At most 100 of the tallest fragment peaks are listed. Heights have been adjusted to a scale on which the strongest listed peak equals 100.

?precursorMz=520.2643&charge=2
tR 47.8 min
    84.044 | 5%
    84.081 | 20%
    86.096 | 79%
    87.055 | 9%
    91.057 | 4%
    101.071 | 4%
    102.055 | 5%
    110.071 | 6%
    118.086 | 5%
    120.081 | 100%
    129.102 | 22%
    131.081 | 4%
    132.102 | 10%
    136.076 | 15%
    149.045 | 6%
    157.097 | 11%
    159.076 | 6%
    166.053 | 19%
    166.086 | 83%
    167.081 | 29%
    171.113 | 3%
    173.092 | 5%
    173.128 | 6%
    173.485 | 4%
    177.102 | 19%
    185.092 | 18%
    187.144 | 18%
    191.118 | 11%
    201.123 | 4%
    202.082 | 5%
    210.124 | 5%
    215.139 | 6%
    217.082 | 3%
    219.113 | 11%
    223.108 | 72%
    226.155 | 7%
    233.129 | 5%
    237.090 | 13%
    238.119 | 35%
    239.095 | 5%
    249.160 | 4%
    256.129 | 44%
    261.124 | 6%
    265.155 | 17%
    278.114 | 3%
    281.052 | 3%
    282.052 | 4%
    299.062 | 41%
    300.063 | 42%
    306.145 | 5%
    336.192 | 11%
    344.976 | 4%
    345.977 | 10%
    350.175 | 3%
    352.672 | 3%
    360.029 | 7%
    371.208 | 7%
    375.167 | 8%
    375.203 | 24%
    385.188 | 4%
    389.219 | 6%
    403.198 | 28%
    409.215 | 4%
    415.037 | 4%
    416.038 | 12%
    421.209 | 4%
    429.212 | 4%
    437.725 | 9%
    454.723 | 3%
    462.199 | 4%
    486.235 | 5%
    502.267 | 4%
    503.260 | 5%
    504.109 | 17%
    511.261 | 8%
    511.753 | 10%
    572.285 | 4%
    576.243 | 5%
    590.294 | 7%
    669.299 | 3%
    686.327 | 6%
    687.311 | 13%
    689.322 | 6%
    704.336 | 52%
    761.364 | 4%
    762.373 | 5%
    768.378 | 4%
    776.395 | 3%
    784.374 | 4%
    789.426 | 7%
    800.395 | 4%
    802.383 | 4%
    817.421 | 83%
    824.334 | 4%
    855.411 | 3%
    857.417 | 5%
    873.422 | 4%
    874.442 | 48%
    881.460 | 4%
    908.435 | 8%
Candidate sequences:
1. KPYNSNIGF	99%
Error: +0.6 ppm; Source protein: Polypeptide N-acetylgalactosaminyltransferase 17 (GALNT17, Q6IS24); Position in protein: 384-392; Organism: Homo sapiens; Measured neutral mass: 1038.514 Da
Peak assignments:
120.081: immonium F
817.421: b7
166.086: y1
86.096: immonium L/I
223.108: y2
704.336: b6
874.442: b8
84.081: immonium K-NH3
136.076: immonium Y
687.311: b6-NH3
336.192: y3
511.753: parent-NH3++
437.725: b8++
87.055: immonium N
375.167: int. PYN
511.261: parent-H2O++
789.426: a7
590.294: b5
226.155: b2
371.208: b3-H2O
261.124: int. PY
686.327: b6-H2O
689.322: int. PYNSNI
389.219: b3
202.082: int. NS
576.243: int. PYNSN
233.129: int. PY-CO
486.235: b4-NH3
857.417: b8-NH3
503.260: b4
429.212: b8-NH3++
462.199: int. PYNS
800.395: b7-NH3
409.215: b7++
572.285: b5-H2O
352.672: b6++
278.114: int. YN
171.113: int. IG

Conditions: The sample was sourced from Homo sapiens. The sample: run type: fraction series; strain: SK-N-MC expressing HLA-A*02:01; material: cells; health: Ewing sarcoma; treatment: interferon gamma; dose: 100 IU/mL; time: 24 h; extract: HLA class I peptides (bb7.2 immunoprecipitation); fraction: 7. Protease digestion: not performed. Fragmentation was carried out by HCD, with Orbitrap Fusion as the instrument.